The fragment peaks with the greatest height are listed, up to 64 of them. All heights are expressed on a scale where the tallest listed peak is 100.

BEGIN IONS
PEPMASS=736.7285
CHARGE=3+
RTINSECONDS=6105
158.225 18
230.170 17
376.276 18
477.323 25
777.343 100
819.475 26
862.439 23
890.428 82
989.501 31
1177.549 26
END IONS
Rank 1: (+229.16)-SDDTELVMGLVDLNTK(+229.16)
Probability correct: 90%
Precursor error: -5.6 ppm
Intensity explained: 95%
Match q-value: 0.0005
From protein: Collagen alpha-1(VI) chain (col6a1, A0AB32U3A8)
Protein positions: 91-106
Observed mass: 2207.164 Da
Termini: one end was not made by the enzyme
What each peak is: [(230.17, "whole tag"), (376.28, "y1"), (477.32, "y2"), (777.34, "b5"), (819.48, "y5"), (862.44, "a6"), (890.43, "b6"), (989.50, "b7"), (1177.55, "b9")]

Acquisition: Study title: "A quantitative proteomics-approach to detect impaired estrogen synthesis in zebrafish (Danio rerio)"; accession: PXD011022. In terms of species, the sample is from Danio rerio. Conditions of this sample: material: liver; time: 21 days exposure. Proteolysis was carried out with trypsin. Instrument | Q Exactive.